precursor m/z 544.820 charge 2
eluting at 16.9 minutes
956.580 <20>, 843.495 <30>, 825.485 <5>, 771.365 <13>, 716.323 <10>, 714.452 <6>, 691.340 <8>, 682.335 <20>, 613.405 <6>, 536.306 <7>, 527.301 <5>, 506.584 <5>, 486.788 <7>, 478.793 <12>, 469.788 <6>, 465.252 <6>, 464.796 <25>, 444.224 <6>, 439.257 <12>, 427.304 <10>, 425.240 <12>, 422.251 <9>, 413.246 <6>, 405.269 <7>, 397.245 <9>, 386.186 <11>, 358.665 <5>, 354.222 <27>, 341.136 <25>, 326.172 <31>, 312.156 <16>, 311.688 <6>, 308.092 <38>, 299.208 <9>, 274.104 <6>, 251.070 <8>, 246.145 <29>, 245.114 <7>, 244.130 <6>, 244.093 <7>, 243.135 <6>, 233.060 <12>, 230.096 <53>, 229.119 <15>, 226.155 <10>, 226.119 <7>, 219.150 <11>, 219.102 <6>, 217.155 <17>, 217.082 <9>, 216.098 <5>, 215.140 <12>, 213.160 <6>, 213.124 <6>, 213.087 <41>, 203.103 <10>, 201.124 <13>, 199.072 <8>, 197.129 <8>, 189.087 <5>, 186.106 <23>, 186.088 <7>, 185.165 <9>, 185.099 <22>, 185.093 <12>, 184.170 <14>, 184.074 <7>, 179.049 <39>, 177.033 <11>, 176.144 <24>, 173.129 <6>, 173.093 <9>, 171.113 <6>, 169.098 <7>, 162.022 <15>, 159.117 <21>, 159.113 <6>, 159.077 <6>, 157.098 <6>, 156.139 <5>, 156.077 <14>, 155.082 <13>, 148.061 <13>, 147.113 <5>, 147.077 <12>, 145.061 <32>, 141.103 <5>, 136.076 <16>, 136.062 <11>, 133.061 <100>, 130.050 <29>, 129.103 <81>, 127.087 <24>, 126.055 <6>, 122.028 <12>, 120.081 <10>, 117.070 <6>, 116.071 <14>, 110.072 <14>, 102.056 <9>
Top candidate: KGIKSVTELN (very high, 99%)
Chemical formula: C47H85N13O16
Monoisotopic mass: 1087.6237 Da
Bond coverage: 6 of 9
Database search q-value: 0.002
From protein: Fatty acid-binding protein, liver (Fabp1, P12710)
Location: 96-105
Observed mass: 1087.625 Da
Order taken from the database: K1-I3, S5-V6
Peak assignments:
- 102.06: E immonium
- 133.06: y1
- 169.10: b2-NH3
- 229.12: y2-NH3
- 246.15: y2
- 299.21: b3
- 413.25: b8-H2O^2
- 422.25: b8^2
- 427.30: b4
- 469.79: b9-H2O^2
- 478.79: b9^2
- 536.31: parent-NH3^2
- 613.41: b6
- 714.45: b7
- 825.49: b8-H2O
- 843.50: b8
- 956.58: b9

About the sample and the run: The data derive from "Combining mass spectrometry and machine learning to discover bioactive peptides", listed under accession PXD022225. The sample material stems from Mus musculus. Sample details: material: liver; strain: C57BL/KS; genotype: Lepr db/+; health: lean control; time: age 15 weeks. The peptides were analyzed without enzymatic digestion. Precursor fragmentation: HCD.